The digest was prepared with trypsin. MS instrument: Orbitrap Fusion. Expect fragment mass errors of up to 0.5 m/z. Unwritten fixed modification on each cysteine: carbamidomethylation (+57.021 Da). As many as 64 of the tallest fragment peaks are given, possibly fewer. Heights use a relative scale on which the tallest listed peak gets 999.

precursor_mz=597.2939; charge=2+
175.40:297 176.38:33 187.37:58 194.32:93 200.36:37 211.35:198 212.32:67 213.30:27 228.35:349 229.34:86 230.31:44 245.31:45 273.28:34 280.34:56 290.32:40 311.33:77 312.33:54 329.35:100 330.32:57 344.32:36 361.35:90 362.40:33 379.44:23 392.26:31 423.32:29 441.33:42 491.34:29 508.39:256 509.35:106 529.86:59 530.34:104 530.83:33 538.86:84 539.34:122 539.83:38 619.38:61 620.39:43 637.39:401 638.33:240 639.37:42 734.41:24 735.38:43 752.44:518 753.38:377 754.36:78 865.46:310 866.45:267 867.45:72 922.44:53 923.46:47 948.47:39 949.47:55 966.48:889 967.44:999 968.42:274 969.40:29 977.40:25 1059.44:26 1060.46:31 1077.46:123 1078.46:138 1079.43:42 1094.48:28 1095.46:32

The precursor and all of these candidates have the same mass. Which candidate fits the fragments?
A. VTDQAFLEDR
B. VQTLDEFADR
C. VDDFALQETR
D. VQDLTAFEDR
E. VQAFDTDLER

Chosen: B (VQTLDEFADR). Matched b and y ions by option: 3 for A, 11 for B, 3 for C, 6 for D and 4 for E.

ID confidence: very high
Annotated peaks: {"y1": 175.40, "a2": 200.36, "b2-NH3": 211.35, "b2": 228.35, "y2-NH3": 273.28, "y2": 290.32, "b3-H2O": 311.33, "b3": 329.35, "y3-NH3": 344.32, "y3": 361.35, "y4-NH3": 491.34, "y4": 508.39, "y4 13C": 509.35, "y9-H2O++": 538.86, "y5-H2O": 619.38, "y5": 637.39, "y6-H2O": 734.41, "y6-NH3": 735.38, "y6": 752.44, "y7": 865.46, "y8-H2O": 948.47, "y8-NH3": 949.47, "y8": 966.48}